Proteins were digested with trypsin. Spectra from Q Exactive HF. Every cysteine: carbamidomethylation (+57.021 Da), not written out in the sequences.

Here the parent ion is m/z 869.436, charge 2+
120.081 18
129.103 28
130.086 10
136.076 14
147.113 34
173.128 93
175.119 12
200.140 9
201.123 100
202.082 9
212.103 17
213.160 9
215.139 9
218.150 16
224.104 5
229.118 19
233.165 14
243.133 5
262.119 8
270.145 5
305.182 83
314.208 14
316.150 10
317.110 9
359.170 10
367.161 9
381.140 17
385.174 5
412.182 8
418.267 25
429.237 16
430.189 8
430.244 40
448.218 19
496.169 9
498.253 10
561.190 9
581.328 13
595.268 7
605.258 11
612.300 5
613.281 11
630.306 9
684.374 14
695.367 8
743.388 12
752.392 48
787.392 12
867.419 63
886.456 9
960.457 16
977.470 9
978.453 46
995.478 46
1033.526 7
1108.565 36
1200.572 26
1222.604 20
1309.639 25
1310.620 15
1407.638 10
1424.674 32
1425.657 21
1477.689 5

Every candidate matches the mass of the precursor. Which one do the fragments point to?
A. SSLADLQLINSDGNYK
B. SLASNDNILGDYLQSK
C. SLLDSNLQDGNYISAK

C fits best. Matched b and y ions by option: 1 for A, 2 for B and 18 for C.

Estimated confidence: secure
Assigned peaks:
y1 147.113
y2 218.150
y3 305.182
y4 418.267
y5 581.328
y6 695.367
y7 752.392
y8 867.419
y9 995.478
y10 1108.565
y11 1222.604
y12 1309.639
y13 1424.674
b2 201.123
b3 314.208
b4 429.237
b6 630.306
b7 743.388
y1-H2O 129.103
y1-NH3 130.086
y2-H2O 200.140
y9-H2O 977.470
y9-NH3 978.453
y13-NH3 1407.638
b6-H2O 612.300
b6-NH3 613.281
a2 173.128
int(SN) 202.082
int(LD) 229.118
int(LDS) 316.150
int(DSN) 317.110
int(GNYI) 448.218
imm. Y 136.076